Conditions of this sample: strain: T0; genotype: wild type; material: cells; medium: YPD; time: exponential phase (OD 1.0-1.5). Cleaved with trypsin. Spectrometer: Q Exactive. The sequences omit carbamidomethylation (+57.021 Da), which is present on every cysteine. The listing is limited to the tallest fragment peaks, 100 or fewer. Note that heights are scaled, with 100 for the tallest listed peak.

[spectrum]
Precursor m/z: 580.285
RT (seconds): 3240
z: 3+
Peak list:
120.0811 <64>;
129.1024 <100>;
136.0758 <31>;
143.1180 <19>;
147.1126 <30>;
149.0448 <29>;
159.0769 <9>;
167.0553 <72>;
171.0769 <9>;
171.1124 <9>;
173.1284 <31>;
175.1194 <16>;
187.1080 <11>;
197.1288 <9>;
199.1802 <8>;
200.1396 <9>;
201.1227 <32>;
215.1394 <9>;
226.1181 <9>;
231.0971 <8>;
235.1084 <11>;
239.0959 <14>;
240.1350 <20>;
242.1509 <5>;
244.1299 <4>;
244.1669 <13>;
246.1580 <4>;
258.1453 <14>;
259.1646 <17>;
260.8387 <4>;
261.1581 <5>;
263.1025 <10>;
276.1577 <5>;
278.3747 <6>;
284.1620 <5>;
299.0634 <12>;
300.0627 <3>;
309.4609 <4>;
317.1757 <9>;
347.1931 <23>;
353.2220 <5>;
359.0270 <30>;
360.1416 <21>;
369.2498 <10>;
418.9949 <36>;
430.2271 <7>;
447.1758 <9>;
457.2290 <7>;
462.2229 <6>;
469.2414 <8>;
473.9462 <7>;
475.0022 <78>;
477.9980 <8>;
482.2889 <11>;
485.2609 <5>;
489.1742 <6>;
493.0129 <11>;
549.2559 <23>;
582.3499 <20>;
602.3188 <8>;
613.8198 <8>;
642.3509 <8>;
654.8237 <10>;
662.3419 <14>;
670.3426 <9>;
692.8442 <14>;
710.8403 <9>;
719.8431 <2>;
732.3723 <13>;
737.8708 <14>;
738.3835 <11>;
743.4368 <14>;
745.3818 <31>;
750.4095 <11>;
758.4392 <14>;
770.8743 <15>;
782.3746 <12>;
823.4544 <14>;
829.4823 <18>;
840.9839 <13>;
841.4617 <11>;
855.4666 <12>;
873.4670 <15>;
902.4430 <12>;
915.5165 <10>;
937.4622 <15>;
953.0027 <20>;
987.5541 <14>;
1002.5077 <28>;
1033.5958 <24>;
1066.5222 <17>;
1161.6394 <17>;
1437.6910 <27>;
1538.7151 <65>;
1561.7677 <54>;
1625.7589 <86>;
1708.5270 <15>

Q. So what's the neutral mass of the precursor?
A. 1737.833 Da, calculated as (m/z − 1.00728) × 3.

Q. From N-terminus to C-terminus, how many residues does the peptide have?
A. 15 residues long.

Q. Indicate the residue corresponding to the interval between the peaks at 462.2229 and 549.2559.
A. Peak-to-peak difference 87.0330; matches serine (S), residue mass 87.0320.

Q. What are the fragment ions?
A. 147.1126 y(1); 276.1577 y(2); 347.1931 y(3); 462.2229 y(4); 549.2559 y(5); 662.3419 y(6); 937.4622 y(8); 469.2414 y(8)(2+); 1066.5222 y(9); 654.8237 y(11)(2+); 1437.6910 y(12); 1538.7151 y(13); 1625.7589 y(14); 201.1227 b(2); 129.1024 y(1)-18; 258.1453 y(2)-18; 745.3818 y(7)-64; 873.4670 y(8)-64; 710.8403 y(12)-17(2+); 1561.7677 y(14)-64; 284.1620 b(3)-18; 457.2290 b(8)-17(2+); 173.1284 a(2); 360.1416 TEE internal; 447.1758 STEE internal

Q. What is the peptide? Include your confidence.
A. LSTEEIEKM(+15.99)ISDAEK [confident, 99%]

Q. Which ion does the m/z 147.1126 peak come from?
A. The peak at m/z 147.1126 is assigned to y(1), which represents the last residue (K), charge 1+.